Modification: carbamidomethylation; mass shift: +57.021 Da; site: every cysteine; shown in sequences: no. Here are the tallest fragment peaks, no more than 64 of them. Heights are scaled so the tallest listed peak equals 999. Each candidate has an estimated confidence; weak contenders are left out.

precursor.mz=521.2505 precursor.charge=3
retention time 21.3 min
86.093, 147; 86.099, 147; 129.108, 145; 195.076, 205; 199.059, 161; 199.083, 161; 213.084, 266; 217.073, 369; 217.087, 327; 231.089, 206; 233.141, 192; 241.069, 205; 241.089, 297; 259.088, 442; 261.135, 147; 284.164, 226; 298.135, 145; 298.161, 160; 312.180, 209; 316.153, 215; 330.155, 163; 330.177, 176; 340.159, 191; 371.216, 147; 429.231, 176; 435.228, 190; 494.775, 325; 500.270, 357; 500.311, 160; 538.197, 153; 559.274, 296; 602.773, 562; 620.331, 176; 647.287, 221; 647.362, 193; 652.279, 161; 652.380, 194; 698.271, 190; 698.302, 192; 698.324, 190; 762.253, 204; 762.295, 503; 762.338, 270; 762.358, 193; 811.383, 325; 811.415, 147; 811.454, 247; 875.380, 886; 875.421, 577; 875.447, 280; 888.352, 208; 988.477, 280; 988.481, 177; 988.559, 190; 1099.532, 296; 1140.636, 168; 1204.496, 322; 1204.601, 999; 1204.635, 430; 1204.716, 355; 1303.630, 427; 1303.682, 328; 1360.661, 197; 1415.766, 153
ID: EEVSEILDEM[Oxidation]SHK
Reliability: near certain
Molecular formula: C64H104N16O27S | Error: +20.4 ppm | Matched intensity: 37% | Backbone bonds with an ion: 9 of 12 | Observed mass: 1560.730 Da | Residues whose order the peaks leave open: E9-M10, H12-K13
Fragment annotation: y2 284.16, y3 371.22, y5 647.29, y6 762.30, y7 875.38, y8 988.48, y9^2 559.27, y10^2 602.77, y11 1303.63, b2 259.09, y6-CH4SO 698.30, y7-CH4SO 811.38, y9-H2O 1099.53, b2-H2O 241.09, b3-H2O 340.16, a2 231.09, a3 330.18, int EVS-H2O 298.14, int EVS 316.15, int VSEI 429.23, immonium L/I 86.10

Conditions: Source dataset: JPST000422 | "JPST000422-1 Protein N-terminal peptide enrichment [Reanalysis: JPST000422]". The sample: run type: fraction series; organism: Homo sapiens; strain: HEK293T; material: cells; extract: TrypN digest, SCX salt gradient fractionation; fraction: SCX fraction 28. Protease: trypsin. Instrument | Orbitrap Fusion Lumos.